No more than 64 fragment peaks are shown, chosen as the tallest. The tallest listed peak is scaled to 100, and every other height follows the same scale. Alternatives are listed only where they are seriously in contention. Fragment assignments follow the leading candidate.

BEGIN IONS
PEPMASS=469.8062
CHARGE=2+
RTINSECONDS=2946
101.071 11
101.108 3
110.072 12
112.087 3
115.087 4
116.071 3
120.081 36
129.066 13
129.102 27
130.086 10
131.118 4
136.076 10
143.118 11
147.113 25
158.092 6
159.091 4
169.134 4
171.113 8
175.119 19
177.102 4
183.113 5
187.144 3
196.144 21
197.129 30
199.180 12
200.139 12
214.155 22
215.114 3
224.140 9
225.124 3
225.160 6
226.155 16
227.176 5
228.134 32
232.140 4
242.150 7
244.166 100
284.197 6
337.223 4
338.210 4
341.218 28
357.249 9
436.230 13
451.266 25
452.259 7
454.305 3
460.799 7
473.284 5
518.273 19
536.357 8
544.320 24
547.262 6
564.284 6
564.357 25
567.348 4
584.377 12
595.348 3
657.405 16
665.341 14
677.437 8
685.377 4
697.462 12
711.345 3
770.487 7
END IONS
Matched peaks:
101.071  a1
101.108  imm. K
129.102  y1-H2O
130.086  y1-NH3
147.113  y1
214.155  a2
224.140  b2-H2O
225.124  b2-NH3
226.155  y2-H2O
242.150  b2
244.166  y2
337.223  b3-H2O
338.210  b3-NH3
341.218  internal IIN
357.249  y3
451.266  b4-H2O
454.305  internal IINL
460.799  prec-H2O 2+
567.348  y5-NH3
584.377  y5
677.437  b6-H2O
697.462  y6
Candidates: {"QIINLLPK": "secure, 98%"}
PTMs: none; Elemental formula: C44H79N11O11; Calculated monoisotopic mass: 937.5961 Da; Explained intensity: 44%; Neutral mass: 937.598 Da

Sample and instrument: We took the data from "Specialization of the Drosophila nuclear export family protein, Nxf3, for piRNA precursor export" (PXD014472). The sample originates from Drosophila melanogaster. Conditions of this sample: strain: w1118; material: ovary; genotype: wild type (control); time: 3-5 days old; treatment: Nxf3 immunoprecipitation; extract: anti-Nxf3 immunoprecipitate, on-bead trypsin digest. The digestion used trypsin. Which instrument and fragmentation? Q Exactive HF and HCD.